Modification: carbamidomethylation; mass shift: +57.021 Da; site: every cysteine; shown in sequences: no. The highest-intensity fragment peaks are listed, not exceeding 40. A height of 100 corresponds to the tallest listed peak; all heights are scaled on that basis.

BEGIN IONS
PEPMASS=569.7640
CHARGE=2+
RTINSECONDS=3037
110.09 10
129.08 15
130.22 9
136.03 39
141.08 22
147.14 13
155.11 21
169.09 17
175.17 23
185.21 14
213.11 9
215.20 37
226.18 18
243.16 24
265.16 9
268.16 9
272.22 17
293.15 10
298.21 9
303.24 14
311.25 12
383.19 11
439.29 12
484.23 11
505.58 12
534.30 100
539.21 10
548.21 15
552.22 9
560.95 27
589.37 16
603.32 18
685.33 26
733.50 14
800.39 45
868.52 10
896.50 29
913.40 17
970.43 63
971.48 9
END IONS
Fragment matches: {"imm(Y)": 136.03, "a(2)": 141.08, "b(2)": 169.09, "y(1)": 175.17, "b(3)": 226.18, "a(4)": 311.25, "y(3)": 439.29, "y(9)²⁺": 534.30, "parent-H2O²⁺": 560.95, "y(5)": 685.33, "y(6)": 800.39, "y(7)": 913.40, "y(8)": 970.43, "y(8) M+1": 971.48}
Sequence: APGLDDMTYR
Certainty: very high
Modifications: none
Elemental formula: C48H75N13O17S
Cleavages seen: 7 of 9
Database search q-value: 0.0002
Observed mass: 1137.513 Da
Stretches of unproven order: D6-M7, T8-Y9

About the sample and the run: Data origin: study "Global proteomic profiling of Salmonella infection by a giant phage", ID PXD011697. The sample was obtained from Salmonella phage SPN3US. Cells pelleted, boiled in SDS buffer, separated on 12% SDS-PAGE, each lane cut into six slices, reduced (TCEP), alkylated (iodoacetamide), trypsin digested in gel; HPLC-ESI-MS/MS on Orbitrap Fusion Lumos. Sample details: material: cells; medium: M9CA medium with glucose. Digestion was done with trypsin. Instrument of acquisition: Orbitrap Fusion Lumos. Fragment masses are of low resolution, good to about 0.5 m/z.